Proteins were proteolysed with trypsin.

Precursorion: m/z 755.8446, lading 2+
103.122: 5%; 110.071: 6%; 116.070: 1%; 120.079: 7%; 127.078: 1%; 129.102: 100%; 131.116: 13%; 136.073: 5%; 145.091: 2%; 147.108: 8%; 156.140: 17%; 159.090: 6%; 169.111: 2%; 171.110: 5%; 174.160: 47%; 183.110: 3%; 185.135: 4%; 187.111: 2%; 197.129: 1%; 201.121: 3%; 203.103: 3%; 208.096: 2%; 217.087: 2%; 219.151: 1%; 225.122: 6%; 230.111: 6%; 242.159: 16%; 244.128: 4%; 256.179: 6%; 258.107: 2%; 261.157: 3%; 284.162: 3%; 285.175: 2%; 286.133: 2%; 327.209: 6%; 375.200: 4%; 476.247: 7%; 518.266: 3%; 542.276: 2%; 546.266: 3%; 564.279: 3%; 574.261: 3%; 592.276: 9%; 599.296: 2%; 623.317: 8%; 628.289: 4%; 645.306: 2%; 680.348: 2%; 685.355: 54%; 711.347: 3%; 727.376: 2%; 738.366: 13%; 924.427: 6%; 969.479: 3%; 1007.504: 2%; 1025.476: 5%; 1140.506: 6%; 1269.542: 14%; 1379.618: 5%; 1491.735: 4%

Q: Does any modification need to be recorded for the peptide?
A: No, none.

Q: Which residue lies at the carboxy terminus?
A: Residue: lysine (K).

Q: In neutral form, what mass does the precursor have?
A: Mass (neutral) 1509.675 Da, computed as (m/z − 1.00728) × 2.

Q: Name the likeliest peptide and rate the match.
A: LQEDTWDFTNNK (99%)

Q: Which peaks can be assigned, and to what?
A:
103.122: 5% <n/a>; 110.071: 6% <n/a>; 116.070: 1% <n/a>; 120.079: 7% <imm. F>; 127.078: 1% <n/a>; 129.102: 100% <y1-H2O>; 131.116: 13% <n/a>; 136.073: 5% <n/a>; 145.091: 2% <n/a>; 147.108: 8% <n/a>; 156.140: 17% <n/a>; 159.090: 6% <imm. W>; 169.111: 2% <n/a>; 171.110: 5% <n/a>; 174.160: 47% <n/a>; 183.110: 3% <n/a>; 185.135: 4% <n/a>; 187.111: 2% <n/a>; 197.129: 1% <n/a>; 201.121: 3% <n/a>; 203.103: 3% <n/a>; 208.096: 2% <n/a>; 217.087: 2% <n/a>; 219.151: 1% <n/a>; 225.122: 6% <b2-NH3>; 230.111: 6% <n/a>; 242.159: 16% <n/a>; 244.128: 4% <y2-NH3>; 256.179: 6% <n/a>; 258.107: 2% <n/a>; 261.157: 3% <y2>; 284.162: 3% <n/a>; 285.175: 2% <n/a>; 286.133: 2% <n/a>; 327.209: 6% <n/a>; 375.200: 4% <y3>; 476.247: 7% <y4>; 518.266: 3% <n/a>; 542.276: 2% <n/a>; 546.266: 3% <n/a>; 564.279: 3% <n/a>; 574.261: 3% <n/a>; 592.276: 9% <n/a>; 599.296: 2% <n/a>; 623.317: 8% <y5>; 628.289: 4% <n/a>; 645.306: 2% <n/a>; 680.348: 2% <n/a>; 685.355: 54% <n/a>; 711.347: 3% <n/a>; 727.376: 2% <n/a>; 738.366: 13% <n/a>; 924.427: 6% <y7>; 969.479: 3% <n/a>; 1007.504: 2% <n/a>; 1025.476: 5% <y8>; 1140.506: 6% <y9>; 1269.542: 14% <y10>; 1379.618: 5% <n/a>; 1491.735: 4% <n/a>

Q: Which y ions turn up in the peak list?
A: y2, y3, y4, y5, y7, y8, y9 and y10.

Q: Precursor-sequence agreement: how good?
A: That is an error of +0.7 ppm, since the calculated m/z is 755.8441.

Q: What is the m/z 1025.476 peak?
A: Peak m/z 1025.476 -> y8: the last 8 residues (TWDFTNNK), charge 1+.